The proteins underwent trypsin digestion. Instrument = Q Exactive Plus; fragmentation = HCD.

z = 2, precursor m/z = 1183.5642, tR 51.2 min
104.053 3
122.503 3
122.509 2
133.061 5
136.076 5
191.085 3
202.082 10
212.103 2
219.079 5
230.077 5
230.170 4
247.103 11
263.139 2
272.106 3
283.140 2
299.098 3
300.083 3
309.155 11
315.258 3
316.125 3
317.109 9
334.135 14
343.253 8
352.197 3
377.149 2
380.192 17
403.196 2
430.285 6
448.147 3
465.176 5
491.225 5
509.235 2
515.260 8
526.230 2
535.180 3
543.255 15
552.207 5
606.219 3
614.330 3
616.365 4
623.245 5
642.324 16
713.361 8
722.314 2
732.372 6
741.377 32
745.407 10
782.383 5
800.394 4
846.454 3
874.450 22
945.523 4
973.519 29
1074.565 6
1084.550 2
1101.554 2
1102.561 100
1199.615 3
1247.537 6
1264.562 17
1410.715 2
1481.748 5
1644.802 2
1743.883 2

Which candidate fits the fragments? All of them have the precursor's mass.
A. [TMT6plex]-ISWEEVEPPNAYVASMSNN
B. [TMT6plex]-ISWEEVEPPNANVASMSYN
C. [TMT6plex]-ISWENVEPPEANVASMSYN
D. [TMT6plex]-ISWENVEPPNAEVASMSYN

A fits best.

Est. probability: 0.99
Peaks accounted for: 104.05 [imm(M)] | 133.06 [y_1] | 136.08 [imm(Y)] | 191.09 [SM-CO internal] | 202.08 [SN internal] | 212.10 [PN internal] | 219.08 [SM internal] | 230.08 [y_2-NH3] | 230.17 [whole tag] | 247.10 [y_2] | 263.14 [YV internal] | 283.14 [PNA internal] | 309.16 [PPN internal] | 315.26 [a_1] | 316.13 [y_3-H2O] | 317.11 [y_3-NH3] | 334.14 [y_3] | 343.25 [b_1] | 377.15 [ASMS internal] | 380.19 [PPNA internal] | 430.29 [b_2] | 448.15 [y_4-NH3] | 465.18 [y_4] | 535.18 [y_5-NH3] | 543.26 [PPNAY internal] | 552.21 [y_5] | 606.22 [y_6-NH3] | 616.37 [b_3] | 623.25 [y_6] | 642.32 [PPNAYV internal] | 722.31 [y_7] | 745.41 [b_4] | 846.45 [a_5] | 874.45 [b_5] | 945.52 [a_6] | 973.52 [b_6] | 1074.57 [a_7] | 1084.55 [b_7-H2O] | 1102.56 [b_7] | 1199.62 [b_8] | 1247.54 [y_12-NH3] | 1264.56 [y_12] | 1410.72 [b_10] | 1481.75 [b_11] | 1644.80 [b_12] | 1743.88 [b_13]